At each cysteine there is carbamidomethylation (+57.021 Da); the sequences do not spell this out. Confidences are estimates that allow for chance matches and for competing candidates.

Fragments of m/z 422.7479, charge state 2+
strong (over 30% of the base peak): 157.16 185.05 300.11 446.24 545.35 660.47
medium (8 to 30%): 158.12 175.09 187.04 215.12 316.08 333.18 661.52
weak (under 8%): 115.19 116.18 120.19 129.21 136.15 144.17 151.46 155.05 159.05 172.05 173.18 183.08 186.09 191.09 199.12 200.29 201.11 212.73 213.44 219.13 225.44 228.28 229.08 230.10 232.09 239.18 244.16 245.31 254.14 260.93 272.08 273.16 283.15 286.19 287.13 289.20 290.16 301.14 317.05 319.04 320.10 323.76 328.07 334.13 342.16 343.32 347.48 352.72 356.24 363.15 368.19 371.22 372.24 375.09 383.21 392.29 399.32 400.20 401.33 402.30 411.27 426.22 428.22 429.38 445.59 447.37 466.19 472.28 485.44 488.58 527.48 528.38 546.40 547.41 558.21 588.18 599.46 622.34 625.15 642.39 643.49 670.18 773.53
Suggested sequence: ALDVLTGR (prob. 0.99)
Modified residues: none; Molecular formula: C36H65N11O12; Precursor mass error: -0.2 ppm; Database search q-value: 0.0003; Protein: CarD family transcriptional regulator (BK022_12415, A0A1S1P0B5); Protein positions: 82-89; Stretches of unproven order: none
Identified fragments: a2+ (157.16) | y1+ (175.09) | b2+ (185.05) | y2-NH3+ (215.12) | y2+ (232.09) | y5++ (273.16) | b3+ (300.11) | y3-NH3+ (316.08) | y3+ (333.18) | a4+ (371.22) | b4+ (399.32) | y4+ (446.24) | y4+ isotope (447.37) | y5+ (545.35) | y5+ isotope (546.40) | y6+ (660.47) | y6+ isotope (661.52) | y7+ (773.53)

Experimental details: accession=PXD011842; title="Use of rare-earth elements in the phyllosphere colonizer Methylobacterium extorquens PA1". Biological source: Methylorubrum extorquens PA1. Sample details: strain: PA1; material: bacterial cells. The protein sample was treated with trypsin for digestion. For these measurements the instrument was Orbitrap Fusion and fragmentation was done by HCD. MS2 resolution: low (0.5 m/z tolerance).